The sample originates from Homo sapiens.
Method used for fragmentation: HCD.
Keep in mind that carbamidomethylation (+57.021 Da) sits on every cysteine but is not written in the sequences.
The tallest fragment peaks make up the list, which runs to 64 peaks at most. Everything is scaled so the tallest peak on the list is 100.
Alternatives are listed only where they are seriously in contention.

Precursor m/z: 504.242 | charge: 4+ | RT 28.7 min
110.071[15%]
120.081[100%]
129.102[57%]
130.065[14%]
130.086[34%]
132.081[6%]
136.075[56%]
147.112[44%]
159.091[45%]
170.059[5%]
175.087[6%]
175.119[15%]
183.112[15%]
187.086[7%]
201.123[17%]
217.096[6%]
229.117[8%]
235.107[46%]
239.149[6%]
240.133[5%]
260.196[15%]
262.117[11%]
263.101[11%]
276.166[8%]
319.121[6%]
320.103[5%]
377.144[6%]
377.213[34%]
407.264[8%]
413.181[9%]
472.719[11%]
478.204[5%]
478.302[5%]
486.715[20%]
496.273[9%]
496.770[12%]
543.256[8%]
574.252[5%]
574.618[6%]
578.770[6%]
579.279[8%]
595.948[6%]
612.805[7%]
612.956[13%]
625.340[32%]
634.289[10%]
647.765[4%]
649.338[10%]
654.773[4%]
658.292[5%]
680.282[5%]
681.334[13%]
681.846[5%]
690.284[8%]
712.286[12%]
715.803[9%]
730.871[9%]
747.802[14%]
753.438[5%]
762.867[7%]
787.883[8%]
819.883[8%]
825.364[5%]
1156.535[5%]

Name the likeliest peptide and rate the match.
- LDFNYHRQEGM(+15.99)EAFLK [high]

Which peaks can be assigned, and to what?
147.112 is y1 +K, 260.196 is y2 +L, 407.264 is y3 +F, 478.302 is y4 +A, 612.805 is y10^2, 681.334 is y11^2 +H, 762.867 is y12^2 +Y, 819.883 is y13^2 +N, 595.948 is y14^3 +F, 634.289 is y15^3 +D, 229.117 is b2 +LD, 129.102 is y1-H2O, 130.086 is y1-NH3, 649.338 is y11-CH4SO^2, 787.883 is y13-CH4SO^2, 201.123 is a2, 377.144 is int DFN, 110.071 is immonium H, 120.081 is immonium F, 136.075 is immonium Y

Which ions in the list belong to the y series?
y1, y2, y3, y4, y10, y11, y12, y13, y14 and y15.

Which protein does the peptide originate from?
Carboxypeptidase M (CPM, P14384), residues 18 to 33.

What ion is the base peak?
m/z 120.081 is assigned as immonium F, that is, the immonium ion of phenylalanine.

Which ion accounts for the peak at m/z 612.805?
m/z 612.805 is due to y10^2, that is, the last 10 residues (RQEGMEAFLK), charge 2+.